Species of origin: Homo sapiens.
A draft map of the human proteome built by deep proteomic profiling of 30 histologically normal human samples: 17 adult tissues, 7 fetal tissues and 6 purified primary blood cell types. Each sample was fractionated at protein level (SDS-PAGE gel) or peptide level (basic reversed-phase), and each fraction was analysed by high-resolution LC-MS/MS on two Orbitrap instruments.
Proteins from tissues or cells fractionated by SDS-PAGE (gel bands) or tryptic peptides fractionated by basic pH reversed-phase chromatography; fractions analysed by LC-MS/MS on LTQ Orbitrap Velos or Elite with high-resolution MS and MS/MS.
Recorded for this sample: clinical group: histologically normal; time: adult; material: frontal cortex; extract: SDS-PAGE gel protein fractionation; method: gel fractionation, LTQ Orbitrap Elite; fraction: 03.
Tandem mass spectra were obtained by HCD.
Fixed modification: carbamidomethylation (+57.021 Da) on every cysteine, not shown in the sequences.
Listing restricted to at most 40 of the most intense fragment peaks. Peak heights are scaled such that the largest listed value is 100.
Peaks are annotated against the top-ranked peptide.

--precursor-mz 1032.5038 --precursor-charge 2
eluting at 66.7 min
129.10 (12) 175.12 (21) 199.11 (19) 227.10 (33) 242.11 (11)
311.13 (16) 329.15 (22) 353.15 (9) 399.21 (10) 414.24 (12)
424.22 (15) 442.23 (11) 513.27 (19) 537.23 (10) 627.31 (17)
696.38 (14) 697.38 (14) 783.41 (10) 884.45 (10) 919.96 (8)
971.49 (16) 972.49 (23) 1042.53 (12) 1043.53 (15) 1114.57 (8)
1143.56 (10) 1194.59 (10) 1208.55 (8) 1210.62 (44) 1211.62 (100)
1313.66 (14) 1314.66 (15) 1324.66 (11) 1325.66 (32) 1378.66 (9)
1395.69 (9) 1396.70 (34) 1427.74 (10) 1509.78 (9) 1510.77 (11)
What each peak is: y1 at 175.12 | y3 at 399.21 | y6 at 696.38 | y7 at 783.41 | y8 at 884.45 | y9 at 971.49 | y10 at 1042.53 | y12 at 1210.62 | y13 at 1325.66 | y14 at 1396.70 | y15 at 1509.78 | b2 at 227.10 | y14-18 at 1378.66 | b6-18 at 537.23 | a2 at 199.11 | int(PSG) at 242.11 | int(PSGS) at 329.15 | int(PSGSI) at 442.23 | int(PSGSIA) at 513.27 | y10 13C at 1043.53 | y15 13C at 1510.77
Suggested sequence: PEPSGSIAN[Deamidated]PAASTSPSLSHR [confident]
Chemical formula: C86H138N26O33; Precursor mass error: +0.5 ppm; Explained intensity: 54%; Cleavages seen: 12 of 20; Source protein: Microtubule-associated protein 1B (MAP1B, P46821); Protein positions: 11-31; Taxon: Homo sapiens; Observed mass: 2062.993 Da; Stretches of unproven order: P1-E2, P3-S6, P10-A11, P16-L18, S19-H20